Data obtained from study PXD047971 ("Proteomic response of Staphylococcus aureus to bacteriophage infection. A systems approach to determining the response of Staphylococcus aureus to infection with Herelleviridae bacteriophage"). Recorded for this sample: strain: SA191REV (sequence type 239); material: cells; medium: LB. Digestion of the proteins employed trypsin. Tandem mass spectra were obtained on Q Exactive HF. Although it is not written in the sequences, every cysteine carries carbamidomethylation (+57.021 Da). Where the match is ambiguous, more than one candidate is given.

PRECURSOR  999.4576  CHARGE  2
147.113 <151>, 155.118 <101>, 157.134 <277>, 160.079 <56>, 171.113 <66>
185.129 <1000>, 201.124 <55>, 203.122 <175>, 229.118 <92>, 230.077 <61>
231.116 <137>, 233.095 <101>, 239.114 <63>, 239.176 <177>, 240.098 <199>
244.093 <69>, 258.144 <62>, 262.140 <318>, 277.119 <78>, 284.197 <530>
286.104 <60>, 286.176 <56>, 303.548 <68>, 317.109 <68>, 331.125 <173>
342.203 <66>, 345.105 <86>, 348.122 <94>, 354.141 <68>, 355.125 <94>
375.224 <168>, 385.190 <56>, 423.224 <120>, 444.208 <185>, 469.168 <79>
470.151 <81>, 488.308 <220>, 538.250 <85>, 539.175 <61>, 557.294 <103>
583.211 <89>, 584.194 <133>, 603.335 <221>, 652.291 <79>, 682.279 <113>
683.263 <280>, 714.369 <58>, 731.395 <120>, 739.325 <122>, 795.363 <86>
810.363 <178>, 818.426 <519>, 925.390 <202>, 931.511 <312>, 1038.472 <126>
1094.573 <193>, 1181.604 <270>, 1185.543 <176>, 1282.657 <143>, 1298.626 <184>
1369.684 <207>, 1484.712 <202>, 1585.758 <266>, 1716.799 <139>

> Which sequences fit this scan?
QQDDNVLFIDASNDFEK
Posterior probability: 99%

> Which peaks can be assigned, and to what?
b6-NH3 (683.263); y8 (925.390); b2-NH3 (240.098); y11 (1298.626); y7 (810.363); y10 (1185.543); y1 (147.113); b5-NH3 (584.194); y9 (1038.472); y6 (739.325); y3 (423.224); b6-H2O (682.279); b3-NH3 (355.125); b5-H2O (583.211); b7-H2O (795.363); internal DDN (345.105); y4 (538.250); b4-NH3 (470.151); b4-H2O (469.168); y5 (652.291); internal SND (317.109); b3-H2O (354.141); b2-H2O (239.114); y2-H2O (258.144)

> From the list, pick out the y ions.
y1, y3, y4, y5, y6, y7, y8, y9, y10 and y11.

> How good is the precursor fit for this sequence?
The calculated m/z is 999.4580, so the error is -0.4 ppm.